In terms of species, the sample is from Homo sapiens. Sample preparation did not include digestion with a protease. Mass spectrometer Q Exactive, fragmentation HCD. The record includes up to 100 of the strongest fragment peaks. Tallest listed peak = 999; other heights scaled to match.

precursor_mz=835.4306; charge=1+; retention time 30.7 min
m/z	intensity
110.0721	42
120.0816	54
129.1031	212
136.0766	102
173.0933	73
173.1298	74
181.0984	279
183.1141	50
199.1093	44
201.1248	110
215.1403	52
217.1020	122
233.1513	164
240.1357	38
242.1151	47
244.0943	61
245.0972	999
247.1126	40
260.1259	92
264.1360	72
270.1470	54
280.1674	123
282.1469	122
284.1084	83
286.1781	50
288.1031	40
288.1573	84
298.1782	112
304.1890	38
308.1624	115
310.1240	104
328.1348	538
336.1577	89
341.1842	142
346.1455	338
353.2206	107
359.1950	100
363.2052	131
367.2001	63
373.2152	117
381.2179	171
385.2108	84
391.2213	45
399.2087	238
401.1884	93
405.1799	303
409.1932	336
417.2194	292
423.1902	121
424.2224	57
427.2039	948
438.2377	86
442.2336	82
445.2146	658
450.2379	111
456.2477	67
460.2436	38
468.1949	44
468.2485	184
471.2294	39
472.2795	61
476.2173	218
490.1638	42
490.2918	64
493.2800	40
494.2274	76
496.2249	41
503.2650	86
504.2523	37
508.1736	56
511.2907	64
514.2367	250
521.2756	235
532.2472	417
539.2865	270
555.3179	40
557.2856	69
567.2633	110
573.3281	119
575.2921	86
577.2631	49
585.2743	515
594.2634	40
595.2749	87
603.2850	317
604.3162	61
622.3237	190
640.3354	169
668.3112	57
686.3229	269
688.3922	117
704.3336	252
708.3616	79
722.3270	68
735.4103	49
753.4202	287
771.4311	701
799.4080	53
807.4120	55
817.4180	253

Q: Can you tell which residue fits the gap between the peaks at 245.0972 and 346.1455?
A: The observed gap, 101.0483, agrees with the residue mass of threonine (T), 101.0477.

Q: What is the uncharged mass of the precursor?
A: Evaluating 1 × (m/z − 1.00728) gives 834.423 Da.

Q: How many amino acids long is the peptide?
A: A total of 8 residues.

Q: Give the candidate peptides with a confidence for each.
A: M(ox)PTVSATI
Confidence: 0.99

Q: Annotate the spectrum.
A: y2 = 233.15 | y3 = 304.19 | y4 = 391.22 | y5 = 490.29 | y7 = 688.39 | b2 = 245.10 | b3 = 346.15 | b4 = 445.21 | b5 = 532.25 | b6 = 603.29 | b7 = 704.33 | y2-H2O = 215.14 | y3-H2O = 286.18 | y4-H2O = 373.22 | y5-H2O = 472.28 | y6-H2O = 573.33 | b2-CH4SO = 181.10 | b3-CH4SO = 282.15 | b4-CH4SO = 381.22 | b4-H2O = 427.20 | b5-CH4SO = 468.25 | b5-H2O = 514.24 | b6-CH4SO = 539.29 | b6-H2O = 585.27 | b7-CH4SO = 640.34 | b7-H2O = 686.32 | a2 = 217.10 | a4 = 417.22 | a5 = 504.25 | a6 = 575.29 | precursor-CH4SO = 771.43 | precursor-H2O = 817.42 | SAT-H2O internal = 242.12 | SAT internal = 260.13 | TVS-H2O internal = 270.15 | PTV-H2O internal = 280.17 | TVS internal = 288.16 | PTV internal = 298.18 | TVSA internal = 359.20 | PTVS internal = 385.21 | PTVSA internal = 456.25

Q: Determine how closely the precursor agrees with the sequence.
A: The calculated m/z comes out at 835.4230, for an error of +9.1 ppm.

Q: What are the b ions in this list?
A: b2, b3, b4, b5, b6 and b7.

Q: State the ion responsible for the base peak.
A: m/z 245.0972: b2, the first 2 residues (MP), charge 1+.

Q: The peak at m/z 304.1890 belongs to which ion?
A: mz=304.1890; ion=y3; description=the last 3 residues (ATI), charge 1+